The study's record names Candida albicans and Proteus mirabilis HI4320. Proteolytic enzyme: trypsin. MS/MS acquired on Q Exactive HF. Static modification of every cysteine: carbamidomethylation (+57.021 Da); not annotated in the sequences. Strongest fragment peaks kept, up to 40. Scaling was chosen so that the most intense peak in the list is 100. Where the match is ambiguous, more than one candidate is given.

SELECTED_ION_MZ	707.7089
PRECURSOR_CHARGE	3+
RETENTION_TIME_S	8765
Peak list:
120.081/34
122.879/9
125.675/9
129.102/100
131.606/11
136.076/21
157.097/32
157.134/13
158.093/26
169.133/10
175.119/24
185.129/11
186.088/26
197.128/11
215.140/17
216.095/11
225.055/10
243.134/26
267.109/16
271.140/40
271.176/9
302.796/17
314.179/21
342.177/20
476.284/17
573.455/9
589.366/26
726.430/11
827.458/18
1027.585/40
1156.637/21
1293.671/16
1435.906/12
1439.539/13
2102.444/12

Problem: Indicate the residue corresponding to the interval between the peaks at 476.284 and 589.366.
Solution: A difference of 113.082 is observed; it matches leucine or isoleucine (L/I), residue mass 113.084.

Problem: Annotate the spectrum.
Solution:
129.10 a2
157.10 b2
157.13 int. AI-28
158.09 y1-17
175.12 y1
185.13 int. AI
186.09 int. NA
197.13 int. IT-18
215.14 int. IT
243.13 int. IE
267.11 int. HE
271.14 b3
271.18 y2-17
342.18 b4
476.28 y4
589.37 y5
726.43 y6
1027.59 y9
1156.64 y10
1293.67 y11

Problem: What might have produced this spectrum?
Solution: GVNAIELMHESITHLSTLR
ID confidence: 99%

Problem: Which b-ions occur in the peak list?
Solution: b2, b3 and b4.

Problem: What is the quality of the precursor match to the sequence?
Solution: m/z (calc) = 707.7089; error = 0.0 ppm.

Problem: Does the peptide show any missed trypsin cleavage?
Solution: Count: 0.

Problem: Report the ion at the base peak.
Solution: m/z 129.102 corresponds to a2, i.e. the first 2 residues (GV), charge 1+, minus CO.